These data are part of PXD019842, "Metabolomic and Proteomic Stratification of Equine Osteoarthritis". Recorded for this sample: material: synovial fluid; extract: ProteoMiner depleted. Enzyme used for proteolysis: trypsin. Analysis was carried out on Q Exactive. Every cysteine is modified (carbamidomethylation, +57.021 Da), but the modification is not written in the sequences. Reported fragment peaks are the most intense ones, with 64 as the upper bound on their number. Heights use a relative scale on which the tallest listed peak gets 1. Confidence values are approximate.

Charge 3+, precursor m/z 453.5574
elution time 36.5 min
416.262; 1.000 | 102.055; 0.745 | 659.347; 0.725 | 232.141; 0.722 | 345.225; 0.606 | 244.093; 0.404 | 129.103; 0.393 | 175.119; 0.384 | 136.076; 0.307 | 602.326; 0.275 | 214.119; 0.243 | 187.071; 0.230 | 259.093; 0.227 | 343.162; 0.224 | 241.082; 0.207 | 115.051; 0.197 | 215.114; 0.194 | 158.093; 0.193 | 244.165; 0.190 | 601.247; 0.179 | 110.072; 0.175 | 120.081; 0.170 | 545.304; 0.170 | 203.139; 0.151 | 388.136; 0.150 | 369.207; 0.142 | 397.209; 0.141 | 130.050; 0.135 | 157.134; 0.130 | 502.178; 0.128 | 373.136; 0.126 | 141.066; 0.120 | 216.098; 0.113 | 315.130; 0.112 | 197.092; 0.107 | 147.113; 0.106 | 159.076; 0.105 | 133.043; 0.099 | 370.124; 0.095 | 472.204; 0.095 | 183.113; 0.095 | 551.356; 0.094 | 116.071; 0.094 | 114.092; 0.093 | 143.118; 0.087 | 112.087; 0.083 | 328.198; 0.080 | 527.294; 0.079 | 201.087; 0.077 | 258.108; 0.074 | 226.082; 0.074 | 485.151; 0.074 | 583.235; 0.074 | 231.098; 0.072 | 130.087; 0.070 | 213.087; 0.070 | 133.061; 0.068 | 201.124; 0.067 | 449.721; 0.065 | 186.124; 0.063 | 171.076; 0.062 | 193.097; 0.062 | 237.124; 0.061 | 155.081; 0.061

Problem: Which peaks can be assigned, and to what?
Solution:
102.055 → imm(E)
112.087 → imm(R-NH3)
115.051 → internal GG
158.093 → y1-NH3
159.076 → internal GE-CO
175.119 → y1
186.124 → a2
187.071 → internal GE
197.092 → b2-NH3
201.087 → internal EA
214.119 → b2
215.114 → y2-NH3
216.098 → internal NE-CO
226.082 → internal NE-H2O
231.098 → internal EE-CO
232.141 → y2
241.082 → internal EE-H2O
244.093 → internal NE
258.108 → internal GEA
259.093 → internal EE
315.130 → internal GGEA
328.198 → y3-NH3
343.162 → b3
345.225 → y3
370.124 → internal EEE-H2O
373.136 → internal NEE
388.136 → internal EEE
416.262 → y4
472.204 → b4
502.178 → internal NEEE
527.294 → y5-H2O
545.304 → y5
583.235 → b5-H2O
601.247 → b5
602.326 → y6
659.347 → y7

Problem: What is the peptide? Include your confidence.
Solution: {"VNEEEVGGEALGR": "99%"}

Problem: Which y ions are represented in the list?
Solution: y1, y2, y3, y4, y5, y6 and y7.

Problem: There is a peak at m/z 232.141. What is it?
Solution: Identity of m/z 232.141: y2 - the last 2 residues (GR), charge 1+.